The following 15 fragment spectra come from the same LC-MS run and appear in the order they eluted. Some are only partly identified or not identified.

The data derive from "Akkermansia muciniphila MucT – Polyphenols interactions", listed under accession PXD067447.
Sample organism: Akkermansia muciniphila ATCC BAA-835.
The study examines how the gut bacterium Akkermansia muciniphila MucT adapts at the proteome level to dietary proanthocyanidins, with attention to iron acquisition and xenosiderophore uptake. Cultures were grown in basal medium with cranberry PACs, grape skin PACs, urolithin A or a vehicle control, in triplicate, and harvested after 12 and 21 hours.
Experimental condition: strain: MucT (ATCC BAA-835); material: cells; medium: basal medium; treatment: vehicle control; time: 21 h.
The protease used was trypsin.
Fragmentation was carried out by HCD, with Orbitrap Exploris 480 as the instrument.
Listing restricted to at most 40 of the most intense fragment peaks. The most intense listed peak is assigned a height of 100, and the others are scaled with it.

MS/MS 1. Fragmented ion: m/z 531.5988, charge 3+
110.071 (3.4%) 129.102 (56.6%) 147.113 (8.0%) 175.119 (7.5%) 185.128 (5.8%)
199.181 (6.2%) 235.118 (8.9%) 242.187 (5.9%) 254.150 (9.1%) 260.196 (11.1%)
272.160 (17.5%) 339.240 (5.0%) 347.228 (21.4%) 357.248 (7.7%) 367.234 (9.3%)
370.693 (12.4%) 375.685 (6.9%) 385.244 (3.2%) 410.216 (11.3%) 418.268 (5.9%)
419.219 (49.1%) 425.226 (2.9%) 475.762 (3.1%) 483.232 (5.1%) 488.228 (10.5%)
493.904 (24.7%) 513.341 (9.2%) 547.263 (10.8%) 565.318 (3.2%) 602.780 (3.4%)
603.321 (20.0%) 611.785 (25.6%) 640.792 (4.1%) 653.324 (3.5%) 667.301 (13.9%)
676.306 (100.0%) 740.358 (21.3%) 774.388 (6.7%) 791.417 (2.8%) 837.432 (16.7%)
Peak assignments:
m/z 175.12: y1 +R
m/z 565.32: y4 +AYR
m/z 791.42: y6 +PE
m/z 483.23: y7^2 +C[+71.0371]
m/z 547.26: y8^2 +Q
m/z 611.79: y9^2 +E
m/z 676.31: y10^2 +E
m/z 740.36: y11^2 +K
m/z 493.90: y11^3
m/z 242.19: b2 +LK
m/z 774.39: y6-17
m/z 602.78: y9-18^2
m/z 667.30: y10-18^2
Plausible peptides:
- LKEEQC[+71.0371]PEAYRR [strong]
Chemical formula: C67H109N21O22S
Share of listed intensity explained: 41%
Bonds covered: 8 of 11

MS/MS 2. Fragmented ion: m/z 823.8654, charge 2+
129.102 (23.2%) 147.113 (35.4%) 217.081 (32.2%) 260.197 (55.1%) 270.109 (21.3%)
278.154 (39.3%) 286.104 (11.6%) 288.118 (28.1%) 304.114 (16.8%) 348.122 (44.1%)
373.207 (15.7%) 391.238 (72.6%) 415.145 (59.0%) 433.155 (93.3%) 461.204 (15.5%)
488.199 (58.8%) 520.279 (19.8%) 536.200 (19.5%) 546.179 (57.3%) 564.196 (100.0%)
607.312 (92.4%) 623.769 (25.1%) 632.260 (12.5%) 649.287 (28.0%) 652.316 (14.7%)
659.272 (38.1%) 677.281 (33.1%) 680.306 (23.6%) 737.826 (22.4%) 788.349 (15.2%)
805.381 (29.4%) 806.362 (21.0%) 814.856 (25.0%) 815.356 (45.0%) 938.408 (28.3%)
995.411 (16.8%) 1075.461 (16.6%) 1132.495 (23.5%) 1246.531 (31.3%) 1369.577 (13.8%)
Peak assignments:
m/z 147.11: y1 +K
m/z 278.15: y2 +M
m/z 652.32: y5 +C[+71.0371]TV
m/z 938.41: y8 +NGD
m/z 1075.46: y9 +H
m/z 1132.50: y10 +G
m/z 1246.53: y11 +N
m/z 623.77: y11^2
m/z 680.31: y12^2 +I
m/z 737.83: y13^2 +D
m/z 788.35: y14^2 +T
m/z 288.12: b3 +ATD
m/z 995.41: b10
m/z 1369.58: b13 +C[+71.0371]TV
m/z 129.10: y1-18
m/z 806.36: y7-18
m/z 270.11: b3-18
m/z 814.86: precursor-18^2
m/z 815.36: precursor-17^2
Plausible peptides:
- ATDINGHNGDC[+71.0371]TVMK [moderate]

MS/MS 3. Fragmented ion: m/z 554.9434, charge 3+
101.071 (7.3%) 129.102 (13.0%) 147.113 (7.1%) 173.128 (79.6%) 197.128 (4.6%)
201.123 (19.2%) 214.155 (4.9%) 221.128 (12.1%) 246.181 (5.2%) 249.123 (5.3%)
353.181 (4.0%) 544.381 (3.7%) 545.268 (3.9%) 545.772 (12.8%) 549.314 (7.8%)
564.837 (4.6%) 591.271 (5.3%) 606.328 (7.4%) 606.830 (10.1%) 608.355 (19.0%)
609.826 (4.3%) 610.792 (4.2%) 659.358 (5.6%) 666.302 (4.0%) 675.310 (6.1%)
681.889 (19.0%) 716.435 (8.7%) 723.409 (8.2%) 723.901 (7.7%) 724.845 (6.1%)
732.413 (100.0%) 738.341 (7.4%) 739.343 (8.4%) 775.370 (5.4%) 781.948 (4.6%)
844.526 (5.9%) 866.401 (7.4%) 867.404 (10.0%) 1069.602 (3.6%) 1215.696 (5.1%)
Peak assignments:
m/z 147.11: y1 +K
m/z 610.79: y9^2
m/z 675.31: y10^2 +E
m/z 724.85: y11^2 +V
m/z 775.37: y12^2 +T
m/z 129.10: y1-18
m/z 666.30: y10-18^2
m/z 197.13: b2-18
m/z 101.07: Imm-Q
Plausible peptides:
- LTVEC[+71.0371]QAQWEKEK [very weak]

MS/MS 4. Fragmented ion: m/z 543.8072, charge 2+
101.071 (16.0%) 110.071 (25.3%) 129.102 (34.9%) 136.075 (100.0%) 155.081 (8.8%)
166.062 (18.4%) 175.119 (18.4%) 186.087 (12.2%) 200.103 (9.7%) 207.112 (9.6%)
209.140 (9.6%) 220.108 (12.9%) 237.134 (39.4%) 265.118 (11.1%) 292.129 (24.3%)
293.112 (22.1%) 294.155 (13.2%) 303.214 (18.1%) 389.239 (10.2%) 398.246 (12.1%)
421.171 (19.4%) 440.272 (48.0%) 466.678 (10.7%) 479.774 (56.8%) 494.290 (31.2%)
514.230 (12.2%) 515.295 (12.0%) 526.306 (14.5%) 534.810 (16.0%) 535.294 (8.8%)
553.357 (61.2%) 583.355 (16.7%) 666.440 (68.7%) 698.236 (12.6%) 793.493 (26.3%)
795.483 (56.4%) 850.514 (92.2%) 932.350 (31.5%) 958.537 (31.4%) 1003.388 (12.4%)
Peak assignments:
m/z 303.21: y2 +RK
m/z 440.27: y3 +H
m/z 553.36: y4 +L
m/z 666.44: y5 +L
m/z 795.48: y6 +E
m/z 398.25: y6^2
m/z 958.54: y7 +Y
m/z 479.77: y7^2
m/z 515.30: y8^2 +A
m/z 292.13: b3 +GAY
m/z 421.17: b4 +E
m/z 129.10: y1-18
m/z 389.24: y6-18^2
m/z 101.07: a2
m/z 535.29: precursor-17^2
m/z 265.12: int YE-28
m/z 293.11: int YE
m/z 110.07: Imm-H
m/z 136.08: Imm-Y
Plausible peptides:
- GAYELLHRK [very strong]
Chemical formula: C49H79N15O13
Share of listed intensity explained: 60%
Bonds covered: 7 of 8
Peptide ends: one end was not made by the enzyme

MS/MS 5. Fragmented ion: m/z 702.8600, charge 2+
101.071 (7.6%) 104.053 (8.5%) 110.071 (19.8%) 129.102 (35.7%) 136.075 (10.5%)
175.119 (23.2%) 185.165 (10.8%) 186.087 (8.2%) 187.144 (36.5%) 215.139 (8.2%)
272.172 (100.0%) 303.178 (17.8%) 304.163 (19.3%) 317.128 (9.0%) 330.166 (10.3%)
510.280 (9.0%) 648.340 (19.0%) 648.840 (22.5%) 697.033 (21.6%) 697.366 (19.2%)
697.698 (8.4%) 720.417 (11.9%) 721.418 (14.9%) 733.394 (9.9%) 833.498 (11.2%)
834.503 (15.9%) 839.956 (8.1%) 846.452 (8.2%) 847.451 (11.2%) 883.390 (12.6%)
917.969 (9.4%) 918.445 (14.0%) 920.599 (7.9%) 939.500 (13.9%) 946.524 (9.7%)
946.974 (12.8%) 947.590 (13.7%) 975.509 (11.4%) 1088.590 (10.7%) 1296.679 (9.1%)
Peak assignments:
m/z 175.12: y1 +R
m/z 304.16: y2 +E
m/z 846.45: y6
m/z 186.09: b2 +NA
m/z 317.13: b3 +M
m/z 101.07: Imm-Q
m/z 104.05: Imm-M
m/z 847.45: y6 M+1
Plausible peptides:
- NAMLQWIKDER isolated at M+1 [moderate]

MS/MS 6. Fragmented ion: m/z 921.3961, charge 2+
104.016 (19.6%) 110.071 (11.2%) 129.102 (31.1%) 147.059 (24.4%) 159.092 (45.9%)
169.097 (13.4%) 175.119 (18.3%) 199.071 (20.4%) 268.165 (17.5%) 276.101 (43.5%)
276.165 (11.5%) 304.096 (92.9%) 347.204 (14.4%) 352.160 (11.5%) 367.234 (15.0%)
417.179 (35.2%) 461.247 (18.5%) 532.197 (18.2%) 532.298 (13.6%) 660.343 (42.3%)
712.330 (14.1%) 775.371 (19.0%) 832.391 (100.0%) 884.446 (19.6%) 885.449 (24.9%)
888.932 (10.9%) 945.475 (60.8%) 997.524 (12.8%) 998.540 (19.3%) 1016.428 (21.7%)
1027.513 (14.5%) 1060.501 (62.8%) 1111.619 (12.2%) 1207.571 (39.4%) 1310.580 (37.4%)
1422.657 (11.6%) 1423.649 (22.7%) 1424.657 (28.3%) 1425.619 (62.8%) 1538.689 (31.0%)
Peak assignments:
m/z 175.12: y1 +R
m/z 276.17: y2 +T
m/z 347.20: y3 +A
m/z 461.25: y4 +N
m/z 660.34: y6 +QA
m/z 775.37: y7 +D
m/z 832.39: y8 +G
m/z 945.48: y9 +L
m/z 1060.50: y10 +D
m/z 1207.57: y11 +F
m/z 1310.58: y12 +C
m/z 1538.69: y14 +LD
m/z 304.10: b2 +C[+71.0371]E
m/z 417.18: b3 +L
m/z 147.06: a1
m/z 276.10: a2
Plausible peptides:
- C[+71.0371]ELDCFDLGDQANATR [moderate]

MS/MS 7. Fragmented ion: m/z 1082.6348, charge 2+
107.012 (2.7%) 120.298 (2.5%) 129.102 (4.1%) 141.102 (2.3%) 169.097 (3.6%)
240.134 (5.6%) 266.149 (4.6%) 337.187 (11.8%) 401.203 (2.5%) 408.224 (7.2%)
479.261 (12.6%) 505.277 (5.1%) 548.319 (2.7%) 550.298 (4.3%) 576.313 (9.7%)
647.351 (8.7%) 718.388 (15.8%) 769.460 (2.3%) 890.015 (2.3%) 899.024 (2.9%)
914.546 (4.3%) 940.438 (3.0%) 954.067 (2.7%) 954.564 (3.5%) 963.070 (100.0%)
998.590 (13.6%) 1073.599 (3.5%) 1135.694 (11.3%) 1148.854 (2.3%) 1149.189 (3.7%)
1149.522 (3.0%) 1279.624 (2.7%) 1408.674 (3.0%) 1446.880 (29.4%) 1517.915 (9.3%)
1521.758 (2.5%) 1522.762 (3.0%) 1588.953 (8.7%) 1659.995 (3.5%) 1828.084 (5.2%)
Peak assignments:
m/z 769.46: y9
m/z 1135.69: y12 +PLR
m/z 1446.88: y15 +PTI
m/z 1517.92: y16 +A
m/z 1588.95: y17 +A
m/z 1660.00: y18 +A
m/z 1828.08: y20 +PA
m/z 914.55: y20^2
m/z 963.07: y21^2 +P
m/z 998.59: y22^2 +A
m/z 169.10: b2 +PA
m/z 240.13: b3 +A
m/z 337.19: b4 +P
m/z 505.28: b6 +PA
m/z 576.31: b7 +A
m/z 647.35: b8 +A
m/z 718.39: b9 +A
m/z 129.10: y1-18
m/z 954.07: y21-18^2
m/z 954.56: y21-17^2
m/z 141.10: a2
m/z 548.32: a7
m/z 266.15: int APP
m/z 408.22: int PPAAA
m/z 479.26: int PPAAAA
Plausible peptides:
- PAAPPAAAAPTIPLRPAGLGGGIK [strong]
Chemical formula: C99H166N28O26
Share of listed intensity explained: 87%
Bonds covered: 9 of 23
Peptide ends: one end was not made by the enzyme

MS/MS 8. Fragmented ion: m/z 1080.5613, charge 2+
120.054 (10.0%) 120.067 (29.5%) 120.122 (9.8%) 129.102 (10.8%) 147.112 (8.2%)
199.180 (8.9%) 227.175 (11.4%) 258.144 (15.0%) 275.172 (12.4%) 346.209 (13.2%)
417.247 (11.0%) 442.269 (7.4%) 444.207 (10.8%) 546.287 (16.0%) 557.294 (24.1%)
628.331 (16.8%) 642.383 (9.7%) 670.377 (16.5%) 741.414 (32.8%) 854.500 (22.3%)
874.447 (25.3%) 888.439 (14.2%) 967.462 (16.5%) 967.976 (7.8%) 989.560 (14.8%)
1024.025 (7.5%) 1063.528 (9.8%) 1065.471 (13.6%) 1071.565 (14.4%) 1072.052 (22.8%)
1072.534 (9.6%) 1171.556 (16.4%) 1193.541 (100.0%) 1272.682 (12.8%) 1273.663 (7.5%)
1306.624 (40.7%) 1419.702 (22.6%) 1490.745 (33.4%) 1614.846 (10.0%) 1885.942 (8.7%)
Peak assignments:
m/z 147.11: y1 +K
m/z 275.17: y2 +Q
m/z 346.21: y3 +A
m/z 417.25: y4 +A
m/z 546.29: y5 +E
m/z 888.44: y8 +NLD
m/z 1193.54: y11 +PAD[+21.9819]
m/z 1306.62: y12 +I
m/z 1419.70: y13 +I
m/z 1490.75: y14 +A
m/z 874.45: y17^2 +SGI
m/z 1024.03: y20^2 +LAD
m/z 227.18: b2 +IL
m/z 557.29: b6
m/z 670.38: b7 +I
m/z 741.41: b8 +A
m/z 854.50: b9 +I
m/z 1272.68: b13
m/z 1614.85: b16 +NLD
m/z 1885.94: b19 +EAA
m/z 129.10: y1-18
m/z 258.14: y2-17
m/z 199.18: a2
m/z 642.38: a7
m/z 1071.57: precursor-18^2
m/z 1072.05: precursor-17^2
Plausible peptides:
- ILADSGIAIIPADNLDEAAQK and a sodium ion in place of a proton (+21.982 Da), position not fixed by the fragments [strong]

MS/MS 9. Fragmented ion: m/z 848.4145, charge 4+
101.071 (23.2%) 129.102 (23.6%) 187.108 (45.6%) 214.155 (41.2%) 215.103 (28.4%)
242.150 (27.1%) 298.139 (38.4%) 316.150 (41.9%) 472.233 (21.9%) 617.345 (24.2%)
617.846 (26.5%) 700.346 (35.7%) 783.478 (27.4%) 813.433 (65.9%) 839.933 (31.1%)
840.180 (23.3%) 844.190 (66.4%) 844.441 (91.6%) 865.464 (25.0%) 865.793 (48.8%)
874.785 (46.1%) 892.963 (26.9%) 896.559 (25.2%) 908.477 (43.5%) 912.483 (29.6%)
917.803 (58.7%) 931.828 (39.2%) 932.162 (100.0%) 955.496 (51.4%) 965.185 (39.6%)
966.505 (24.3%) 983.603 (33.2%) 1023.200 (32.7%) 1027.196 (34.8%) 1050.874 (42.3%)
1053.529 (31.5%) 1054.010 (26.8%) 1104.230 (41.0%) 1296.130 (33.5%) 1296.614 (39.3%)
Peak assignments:
m/z 472.23: y4
m/z 700.35: y6 +ID
m/z 813.43: y7 +I
m/z 912.48: y8 +V
m/z 892.96: y17^2
m/z 966.51: y18^2 +F
m/z 1053.53: y19^2 +C[+71.0371]
m/z 1296.13: y23^2
m/z 215.10: b2 +DV
m/z 316.15: b3 +T
m/z 129.10: y1-18
m/z 298.14: b3-18
m/z 187.11: a2
m/z 101.07: Imm-Q
Plausible peptides:
- DVTLGNTVNNEQC[+71.0371]FSSGVKEGEVVIIDGMHK [weak]

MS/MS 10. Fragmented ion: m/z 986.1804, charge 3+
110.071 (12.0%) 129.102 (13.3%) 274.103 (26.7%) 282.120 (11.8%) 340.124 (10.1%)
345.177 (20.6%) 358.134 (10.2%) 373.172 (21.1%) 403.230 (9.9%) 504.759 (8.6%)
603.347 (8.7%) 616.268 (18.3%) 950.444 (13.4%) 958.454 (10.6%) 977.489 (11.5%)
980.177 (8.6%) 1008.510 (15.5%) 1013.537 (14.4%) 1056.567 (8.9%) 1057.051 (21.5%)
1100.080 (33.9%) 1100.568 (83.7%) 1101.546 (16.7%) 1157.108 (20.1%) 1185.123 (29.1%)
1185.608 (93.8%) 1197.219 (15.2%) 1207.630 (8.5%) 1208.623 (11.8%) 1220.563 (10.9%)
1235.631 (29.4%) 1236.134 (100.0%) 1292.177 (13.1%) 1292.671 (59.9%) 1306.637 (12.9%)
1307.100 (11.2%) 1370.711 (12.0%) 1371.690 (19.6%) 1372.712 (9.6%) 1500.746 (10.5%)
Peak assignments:
m/z 1056.57: y9
m/z 1013.54: y19^2
m/z 1057.05: y20^2 +S
m/z 1100.57: y21^2 +S
m/z 1157.11: y22^2 +I
m/z 1185.61: y23^2 +G
m/z 1236.13: y24^2 +T
m/z 1292.67: y25^2 +L
m/z 1370.71: y27^2 +GV
m/z 274.10: b3 +TDG
m/z 373.17: b4 +V
m/z 1500.75: b16
m/z 129.10: y1-18
m/z 345.18: a4
m/z 980.18: precursor-18^3
Plausible peptides:
- TDGVLTGISSGAALWAATQ[+0.9840]VARRPENEGK [weak]
- TDGVLTGISSGAALWAATQVARRPEN[+0.9840]EGK [weak]
Localization is not certain.

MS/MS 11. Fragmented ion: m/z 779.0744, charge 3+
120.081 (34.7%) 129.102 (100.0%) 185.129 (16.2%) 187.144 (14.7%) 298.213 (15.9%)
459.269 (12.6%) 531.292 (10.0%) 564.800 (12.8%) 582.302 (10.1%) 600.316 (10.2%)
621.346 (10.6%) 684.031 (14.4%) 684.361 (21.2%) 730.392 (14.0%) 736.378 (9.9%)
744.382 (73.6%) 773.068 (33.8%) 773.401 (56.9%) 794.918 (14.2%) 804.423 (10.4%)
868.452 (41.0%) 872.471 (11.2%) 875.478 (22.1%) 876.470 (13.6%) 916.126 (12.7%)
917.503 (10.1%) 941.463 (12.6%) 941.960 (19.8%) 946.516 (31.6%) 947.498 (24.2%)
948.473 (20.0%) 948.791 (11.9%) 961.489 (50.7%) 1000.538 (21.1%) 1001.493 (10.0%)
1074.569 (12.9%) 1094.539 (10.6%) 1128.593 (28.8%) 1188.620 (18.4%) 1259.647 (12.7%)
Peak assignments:
m/z 744.38: y7
m/z 872.47: y8 +K
m/z 1000.54: y10 +GA
m/z 1128.59: y12 +GA
m/z 564.80: y12^2
m/z 621.35: y13^2 +L
m/z 730.39: y15^2 +AF
m/z 794.92: y16^2 +E
m/z 868.45: y17^2 +F
m/z 961.49: y18^2 +W
m/z 684.03: y19^3 +K
m/z 600.32: b5
m/z 1094.54: b9
m/z 582.30: b5-18
m/z 773.07: precursor-18^3
m/z 773.40: precursor-17^3
m/z 120.08: Imm-F
m/z 684.36: y19^3 M+1
Plausible peptides:
- EGVKWFEAFLGAGAKPC[+71.0371]GLGAR [very weak]

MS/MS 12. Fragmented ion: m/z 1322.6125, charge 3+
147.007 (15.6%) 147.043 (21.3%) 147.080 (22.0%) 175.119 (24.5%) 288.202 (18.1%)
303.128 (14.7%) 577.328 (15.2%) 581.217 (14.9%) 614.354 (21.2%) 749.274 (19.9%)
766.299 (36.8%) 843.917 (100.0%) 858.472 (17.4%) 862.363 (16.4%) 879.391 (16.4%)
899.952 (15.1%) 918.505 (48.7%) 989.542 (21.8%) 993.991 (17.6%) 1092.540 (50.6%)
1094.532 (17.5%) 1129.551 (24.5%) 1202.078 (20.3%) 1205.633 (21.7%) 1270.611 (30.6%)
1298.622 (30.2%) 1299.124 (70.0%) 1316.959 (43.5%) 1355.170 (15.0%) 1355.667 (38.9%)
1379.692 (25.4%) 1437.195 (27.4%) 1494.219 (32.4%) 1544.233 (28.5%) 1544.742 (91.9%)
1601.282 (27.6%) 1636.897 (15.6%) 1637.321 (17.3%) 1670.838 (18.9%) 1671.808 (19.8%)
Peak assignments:
m/z 175.12: y1 +R
m/z 288.20: y2 +L
m/z 918.51: y7
m/z 989.54: y8 +A
m/z 1092.54: y9 +C
m/z 1205.63: y10 +I
m/z 1379.69: y11 +C[+71.0371]
m/z 899.95: y15^2
m/z 993.99: y17^2 +ST
m/z 1298.62: y23^2
m/z 1355.17: y24^2 +L
m/z 1544.23: y27^2 +TNY
m/z 303.13: b3 +TSN
m/z 581.22: b5 +YD
m/z 766.30: b7 +NA
m/z 879.39: b8 +I
m/z 749.27: b7-17
m/z 862.36: b8-17
m/z 1316.96: precursor-17^3
m/z 1299.12: y23^2 M+1
m/z 1355.67: y24^2 M+1
m/z 1544.74: y27^2 M+1
Plausible peptides:
- TSNYDNAITNYLGHQSAESTKGSFC[+71.0371]ICAPLYQELR [weak]

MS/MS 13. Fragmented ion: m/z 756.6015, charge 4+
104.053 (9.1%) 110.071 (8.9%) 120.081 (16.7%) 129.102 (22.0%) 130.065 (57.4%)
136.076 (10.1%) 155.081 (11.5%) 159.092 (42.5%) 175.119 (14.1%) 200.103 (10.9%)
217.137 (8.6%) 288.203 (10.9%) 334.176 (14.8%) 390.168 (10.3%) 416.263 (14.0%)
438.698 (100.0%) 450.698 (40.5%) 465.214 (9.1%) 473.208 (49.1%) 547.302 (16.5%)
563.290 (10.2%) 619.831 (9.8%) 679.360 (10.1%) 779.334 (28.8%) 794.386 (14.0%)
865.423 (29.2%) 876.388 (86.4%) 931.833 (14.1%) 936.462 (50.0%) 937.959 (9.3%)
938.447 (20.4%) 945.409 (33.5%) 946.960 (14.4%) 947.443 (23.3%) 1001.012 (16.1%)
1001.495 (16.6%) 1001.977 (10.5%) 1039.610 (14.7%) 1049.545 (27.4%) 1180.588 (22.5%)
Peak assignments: no assignments
Plausible peptides: no reliable match

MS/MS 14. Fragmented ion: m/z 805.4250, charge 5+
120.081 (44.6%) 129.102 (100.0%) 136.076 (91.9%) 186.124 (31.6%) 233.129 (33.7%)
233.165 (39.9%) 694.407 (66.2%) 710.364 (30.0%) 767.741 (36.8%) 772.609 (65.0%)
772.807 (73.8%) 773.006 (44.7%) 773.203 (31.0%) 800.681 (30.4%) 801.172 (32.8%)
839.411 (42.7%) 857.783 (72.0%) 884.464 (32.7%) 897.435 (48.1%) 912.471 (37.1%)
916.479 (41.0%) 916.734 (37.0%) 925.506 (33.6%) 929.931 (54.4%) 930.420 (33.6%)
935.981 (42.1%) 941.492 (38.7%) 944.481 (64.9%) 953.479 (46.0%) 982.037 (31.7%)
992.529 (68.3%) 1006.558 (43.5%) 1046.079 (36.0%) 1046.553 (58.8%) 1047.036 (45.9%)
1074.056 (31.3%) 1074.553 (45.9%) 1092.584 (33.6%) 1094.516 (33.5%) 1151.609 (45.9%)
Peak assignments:
m/z 694.41: y13^2
m/z 935.98: b18^2
m/z 992.53: b19^2 +L
m/z 1074.06: b20^2 +Y
m/z 129.10: y1-18
m/z 120.08: Imm-F
m/z 136.08: Imm-Y
m/z 1074.55: b20^2 M+1
Plausible peptides:
- AIRDGYGGFPTGLHPALFLYMEVEPALVDVNVHPAKK isolated at M+1 [weak]

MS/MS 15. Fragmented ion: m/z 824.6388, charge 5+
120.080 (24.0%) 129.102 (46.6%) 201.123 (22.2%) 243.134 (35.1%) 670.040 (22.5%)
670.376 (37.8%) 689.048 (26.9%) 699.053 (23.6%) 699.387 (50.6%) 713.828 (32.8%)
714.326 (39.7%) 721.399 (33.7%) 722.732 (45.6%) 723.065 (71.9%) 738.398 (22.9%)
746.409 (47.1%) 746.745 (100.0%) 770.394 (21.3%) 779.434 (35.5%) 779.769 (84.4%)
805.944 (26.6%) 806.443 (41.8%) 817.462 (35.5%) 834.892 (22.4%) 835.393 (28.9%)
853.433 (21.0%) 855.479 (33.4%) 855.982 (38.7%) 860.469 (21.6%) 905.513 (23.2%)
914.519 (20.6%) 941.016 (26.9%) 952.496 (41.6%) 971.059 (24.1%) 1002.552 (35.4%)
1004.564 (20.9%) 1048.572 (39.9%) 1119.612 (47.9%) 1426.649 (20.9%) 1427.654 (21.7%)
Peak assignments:
m/z 721.40: y7
m/z 806.44: y15^2
m/z 855.98: y16^2 +V
m/z 905.51: y17^2 +V
m/z 941.02: y18^2 +A
m/z 670.38: y20^3 +GA
m/z 1048.57: y21^2 +S
m/z 699.39: y21^3
m/z 723.07: y22^3 +A
m/z 1119.61: y23^2 +A
m/z 746.75: y23^3
m/z 779.77: y24^3 +V
m/z 817.46: y25^3 +L
m/z 860.47: y26^3 +E
m/z 738.40: b7
m/z 853.43: b8 +D
m/z 952.50: b9 +V
m/z 1426.65: b13
m/z 713.83: b13^2
m/z 834.89: b15^2 +LE
m/z 201.12: int VT
m/z 243.13: int EL
m/z 120.08: Imm-F
m/z 714.33: b13^2 M+1
m/z 835.39: b15^2 M+1
m/z 1427.65: b13 M+1
Plausible peptides:
- SVLAHMVDVTDEELELVAASGAAVVHNPVSN[+0.9840]LKLASGFAR isolated at M+1 [weak]
- SVLAHMVDVTDEELELVAASGAAVVHN[+0.9840]PVSNLKLASGFAR isolated at M+1 [very weak]
- SVLAHMVDVTDEELELVAASGAAVVHNPVSNLKLASGFAR isolated at M+2 [very weak]
Deamidation and a 13C precursor both add about 1 Da.